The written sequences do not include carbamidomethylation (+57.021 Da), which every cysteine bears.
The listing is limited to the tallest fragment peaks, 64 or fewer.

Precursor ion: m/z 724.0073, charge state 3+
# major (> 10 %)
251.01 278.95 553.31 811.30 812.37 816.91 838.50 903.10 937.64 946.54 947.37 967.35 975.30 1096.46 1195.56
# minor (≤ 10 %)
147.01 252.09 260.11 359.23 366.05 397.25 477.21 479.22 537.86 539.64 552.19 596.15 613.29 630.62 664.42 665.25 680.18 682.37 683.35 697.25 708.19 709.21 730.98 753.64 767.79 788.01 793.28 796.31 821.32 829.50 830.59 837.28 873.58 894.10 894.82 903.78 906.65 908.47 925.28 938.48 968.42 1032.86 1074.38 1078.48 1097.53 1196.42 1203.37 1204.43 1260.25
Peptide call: DYSETNHQVEGVEEGHVIK (0.99)
Chemical formula: C92H140N26O35
Monoisotopic mass: 2168.9974 Da
Precursor error: +1.2 ppm
Backbone bonds with an ion: 15 of 18
Source protein: Beta propeller domain protein (HMPREF0389_01149, D6GSR2)
Order not shown by the fragments: D1-Y2, H7-Q8, G15-H16
Fragment matches: 251.01: a2+ | 946.54: y17++ | 811.30: y7+ | 278.95: b2+ | 967.35: y9+ | 1096.46: y10+ | 937.64: y17-H2O++ | 838.50: y15++ | 903.10: y16++ | 553.31: y5+ | 975.30: b8+ | 812.37: y7+ M+1 | 1195.56: y11+ | 968.42: y9+ M+1 | 682.37: y6+ | 1260.25: b11+ | 788.01: y14++ | 730.98: y13++ | 1074.38: b9+ | 1078.48: y10-H2O+ | 665.25: y6-NH3+ | 366.05: b3+ | 537.86: b9++ | 683.35: y6+ M+1 | 1097.53: y10+ M+1 | 1203.37: b10+ | 793.28: y7-H2O+ | 260.11: y2+ | 147.01: y1+ | 1196.42: y11+ M+1 | 596.15: b5+ | 359.23: y3+ | 1204.43: b10+ M+1 | 630.62: b11++

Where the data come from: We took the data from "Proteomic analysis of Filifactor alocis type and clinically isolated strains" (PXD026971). The sample was obtained from Filifactor alocis. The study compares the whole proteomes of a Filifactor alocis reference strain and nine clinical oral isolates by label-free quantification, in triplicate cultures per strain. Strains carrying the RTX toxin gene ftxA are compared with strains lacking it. For digestion, trypsin was used. Peptides were fragmented with HCD and the spectra were recorded on Orbitrap Fusion. Low-resolution MS/MS; allow 0.5 m/z on fragment masses.